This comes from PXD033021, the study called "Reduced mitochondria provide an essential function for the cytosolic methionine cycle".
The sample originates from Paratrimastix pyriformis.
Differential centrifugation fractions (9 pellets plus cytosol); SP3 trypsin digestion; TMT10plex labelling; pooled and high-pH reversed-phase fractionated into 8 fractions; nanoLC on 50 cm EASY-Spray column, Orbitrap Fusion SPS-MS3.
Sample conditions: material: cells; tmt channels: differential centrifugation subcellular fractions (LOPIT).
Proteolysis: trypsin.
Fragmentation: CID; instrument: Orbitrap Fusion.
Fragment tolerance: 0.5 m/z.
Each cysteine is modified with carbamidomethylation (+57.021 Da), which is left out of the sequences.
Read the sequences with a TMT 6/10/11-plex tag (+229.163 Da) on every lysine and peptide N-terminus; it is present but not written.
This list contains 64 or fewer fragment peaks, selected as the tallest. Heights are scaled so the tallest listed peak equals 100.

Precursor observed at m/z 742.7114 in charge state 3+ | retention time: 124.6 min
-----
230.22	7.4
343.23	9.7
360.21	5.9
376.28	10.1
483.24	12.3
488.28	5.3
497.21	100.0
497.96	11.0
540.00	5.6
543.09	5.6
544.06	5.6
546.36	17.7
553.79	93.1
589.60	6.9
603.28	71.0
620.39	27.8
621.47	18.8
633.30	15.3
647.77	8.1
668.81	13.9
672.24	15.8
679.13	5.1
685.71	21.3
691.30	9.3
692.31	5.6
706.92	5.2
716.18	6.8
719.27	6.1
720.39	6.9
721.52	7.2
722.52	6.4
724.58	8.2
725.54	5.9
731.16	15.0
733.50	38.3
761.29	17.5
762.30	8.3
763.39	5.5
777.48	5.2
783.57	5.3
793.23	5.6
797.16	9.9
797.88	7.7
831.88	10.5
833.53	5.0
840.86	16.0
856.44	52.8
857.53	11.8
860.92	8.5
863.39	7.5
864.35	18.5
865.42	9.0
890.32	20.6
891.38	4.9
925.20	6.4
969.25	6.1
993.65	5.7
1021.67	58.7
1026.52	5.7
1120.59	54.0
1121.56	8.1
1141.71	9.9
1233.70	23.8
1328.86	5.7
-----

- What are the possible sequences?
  {"SPEEALHLVMEQSWANR": "confident"}

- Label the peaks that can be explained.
  343.23	y3-NH3
360.21	y3
497.21	b7(2+)
543.09	b3
546.36	y4
553.79	b8(2+)
603.28	b9(2+)
633.30	y5
668.81	b10(2+)
672.24	b4
685.71	y11(2+)
724.58	b11-H2O(2+)
733.50	b11(2+)
761.29	y6
762.30	y6 M+1
831.88	b13-H2O(2+)
833.53	y14-H2O(2+)
840.86	b13(2+)
856.44	b6
857.53	b6 M+1
890.32	y7
891.38	y7 M+1
993.65	b7
1021.67	y8
1026.52	b16(2+)
1120.59	y9
1121.56	y9 M+1
1233.70	y10

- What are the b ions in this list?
  b3, b4, b6, b7, b8, b9, b10, b11, b13 and b16.